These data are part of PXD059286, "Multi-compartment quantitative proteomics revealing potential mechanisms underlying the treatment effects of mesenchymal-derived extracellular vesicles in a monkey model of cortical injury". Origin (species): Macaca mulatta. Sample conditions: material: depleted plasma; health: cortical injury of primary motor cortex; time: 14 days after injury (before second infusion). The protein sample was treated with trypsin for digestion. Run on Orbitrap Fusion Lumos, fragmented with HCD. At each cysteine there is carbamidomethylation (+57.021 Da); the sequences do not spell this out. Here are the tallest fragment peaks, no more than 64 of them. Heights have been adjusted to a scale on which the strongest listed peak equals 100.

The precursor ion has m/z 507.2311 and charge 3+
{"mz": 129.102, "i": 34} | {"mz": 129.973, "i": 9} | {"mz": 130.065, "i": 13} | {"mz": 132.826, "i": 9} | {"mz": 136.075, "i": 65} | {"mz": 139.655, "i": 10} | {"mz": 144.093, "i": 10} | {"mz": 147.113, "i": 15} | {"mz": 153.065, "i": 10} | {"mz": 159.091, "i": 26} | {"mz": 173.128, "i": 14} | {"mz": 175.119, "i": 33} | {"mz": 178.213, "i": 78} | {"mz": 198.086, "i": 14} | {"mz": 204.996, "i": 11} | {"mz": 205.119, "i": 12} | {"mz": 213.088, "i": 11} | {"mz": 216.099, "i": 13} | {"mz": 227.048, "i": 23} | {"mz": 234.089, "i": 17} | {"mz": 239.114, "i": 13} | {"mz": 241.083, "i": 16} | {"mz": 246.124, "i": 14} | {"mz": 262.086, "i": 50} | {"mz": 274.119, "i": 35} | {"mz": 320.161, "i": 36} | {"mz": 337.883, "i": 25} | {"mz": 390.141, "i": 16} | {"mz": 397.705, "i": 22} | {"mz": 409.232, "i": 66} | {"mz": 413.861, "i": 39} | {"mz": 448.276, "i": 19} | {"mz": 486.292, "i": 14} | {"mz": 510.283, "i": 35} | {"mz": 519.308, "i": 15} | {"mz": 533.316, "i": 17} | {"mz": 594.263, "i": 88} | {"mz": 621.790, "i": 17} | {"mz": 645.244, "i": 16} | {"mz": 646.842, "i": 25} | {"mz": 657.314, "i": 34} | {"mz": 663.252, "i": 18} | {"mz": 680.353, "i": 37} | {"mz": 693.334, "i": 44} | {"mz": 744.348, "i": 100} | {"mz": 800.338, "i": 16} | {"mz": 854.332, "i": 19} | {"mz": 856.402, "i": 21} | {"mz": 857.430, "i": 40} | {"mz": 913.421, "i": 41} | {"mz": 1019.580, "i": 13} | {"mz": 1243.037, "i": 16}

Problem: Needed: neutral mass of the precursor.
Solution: 1518.671 Da, calculated as (m/z − 1.00728) × 3.

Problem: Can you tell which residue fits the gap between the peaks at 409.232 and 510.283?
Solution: The match is threonine (T): gap 101.051, residue mass 101.048.

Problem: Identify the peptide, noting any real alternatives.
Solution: {"TCQSWLSM(+15.99)TPHR": "99%"}

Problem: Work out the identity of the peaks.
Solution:
mz,ion
159.091,imm W
175.119,y1
205.119,y3 2+
234.089,a2
262.086,b2
390.141,b3
409.232,y3
510.283,y4
645.244,b5-H2O
657.314,y5
663.252,b5
744.348,y6
857.430,y7

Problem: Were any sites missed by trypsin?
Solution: No.

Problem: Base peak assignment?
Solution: m/z 744.348 represents y6, namely the last 6 residues (SMTPHR), charge 1+.